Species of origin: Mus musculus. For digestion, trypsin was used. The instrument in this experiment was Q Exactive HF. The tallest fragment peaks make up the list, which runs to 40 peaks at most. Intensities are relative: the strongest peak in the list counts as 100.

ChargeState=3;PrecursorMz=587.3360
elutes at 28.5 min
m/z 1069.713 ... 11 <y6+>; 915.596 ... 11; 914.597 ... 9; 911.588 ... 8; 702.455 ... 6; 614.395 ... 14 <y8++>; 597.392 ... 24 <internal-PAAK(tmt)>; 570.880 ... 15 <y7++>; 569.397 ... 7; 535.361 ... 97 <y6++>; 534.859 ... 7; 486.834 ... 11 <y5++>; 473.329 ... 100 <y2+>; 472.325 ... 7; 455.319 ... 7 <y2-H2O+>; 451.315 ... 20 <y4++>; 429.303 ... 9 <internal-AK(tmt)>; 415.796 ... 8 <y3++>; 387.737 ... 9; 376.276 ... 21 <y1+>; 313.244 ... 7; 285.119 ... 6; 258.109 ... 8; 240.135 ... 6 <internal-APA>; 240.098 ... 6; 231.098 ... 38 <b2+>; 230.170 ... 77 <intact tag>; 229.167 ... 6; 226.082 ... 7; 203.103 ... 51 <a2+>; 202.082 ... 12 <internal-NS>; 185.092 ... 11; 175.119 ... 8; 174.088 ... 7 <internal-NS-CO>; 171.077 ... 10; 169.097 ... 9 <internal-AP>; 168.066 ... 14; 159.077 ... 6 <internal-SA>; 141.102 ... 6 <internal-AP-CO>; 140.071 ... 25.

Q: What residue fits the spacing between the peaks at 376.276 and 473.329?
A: Gap: 97.053 | Match: proline (P) | Residue mass: 97.053

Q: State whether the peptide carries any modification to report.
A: Yes, specifically a TMT 6/10/11-plex tag on K11 and a TMT 6/10/11-plex tag on K13.

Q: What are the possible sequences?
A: TENSTSAPAAK(tmt)PK(tmt)
Probability: 0.99

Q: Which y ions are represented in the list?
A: y1, y2, y3, y4, y5, y6, y7 and y8.

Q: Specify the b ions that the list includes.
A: b2.

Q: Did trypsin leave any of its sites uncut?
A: Zero.

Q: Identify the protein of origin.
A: Histone H1.0 (H1-0, P10922), residues 2 to 14; number of other genes with the same peptide: 1.